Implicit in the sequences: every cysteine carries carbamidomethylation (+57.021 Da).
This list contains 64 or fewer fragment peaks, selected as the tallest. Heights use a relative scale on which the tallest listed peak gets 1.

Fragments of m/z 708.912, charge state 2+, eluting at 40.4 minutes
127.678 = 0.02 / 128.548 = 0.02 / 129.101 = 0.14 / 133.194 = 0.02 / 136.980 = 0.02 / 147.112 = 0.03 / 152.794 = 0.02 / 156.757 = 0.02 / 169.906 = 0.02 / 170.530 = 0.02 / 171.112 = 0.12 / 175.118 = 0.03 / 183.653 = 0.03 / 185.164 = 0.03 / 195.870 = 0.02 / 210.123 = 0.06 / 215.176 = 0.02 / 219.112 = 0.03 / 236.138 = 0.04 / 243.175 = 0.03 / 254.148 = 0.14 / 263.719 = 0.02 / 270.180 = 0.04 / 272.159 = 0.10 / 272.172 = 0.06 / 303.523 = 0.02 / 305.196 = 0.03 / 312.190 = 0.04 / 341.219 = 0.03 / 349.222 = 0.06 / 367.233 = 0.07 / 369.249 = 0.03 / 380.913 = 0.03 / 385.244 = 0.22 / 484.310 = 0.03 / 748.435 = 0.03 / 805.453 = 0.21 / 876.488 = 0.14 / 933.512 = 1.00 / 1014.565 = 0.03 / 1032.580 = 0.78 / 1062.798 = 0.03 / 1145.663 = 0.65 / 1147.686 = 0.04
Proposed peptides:
- [Acetyl]-TKLVGAGSYLLPR (moderate)
- TK[Acetyl]LVGAGSYLLPR (very weak)
The peaks do not settle the modification site.
Protein match: GldM (gldM, A5FIT0); Protein's organism: Flavobacterium johnsoniae; Observed mass: 1415.809 Da
Annotated peaks, taking the likeliest candidate:
175.118	y1
272.172	y2
748.435	y6
805.453	y7
876.488	y8
933.512	y9
272.159	b2
385.244	b3
484.310	b4
1032.580	b10
1145.663	b11
254.148	b2-H2O
367.233	b3-H2O
1014.565	b10-H2O
270.180	internal LVG
341.219	internal LVGA

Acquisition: Organism: Flavobacterium johnsoniae UW101. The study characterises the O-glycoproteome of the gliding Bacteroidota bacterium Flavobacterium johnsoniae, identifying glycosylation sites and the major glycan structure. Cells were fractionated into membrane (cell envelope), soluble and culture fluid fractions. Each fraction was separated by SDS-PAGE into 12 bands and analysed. Sample details: strain: UW101; extract: SDS-PAGE gel bands, trypsin digest. Digestion protease: trypsin. MS/MS acquired on Orbitrap Fusion Lumos.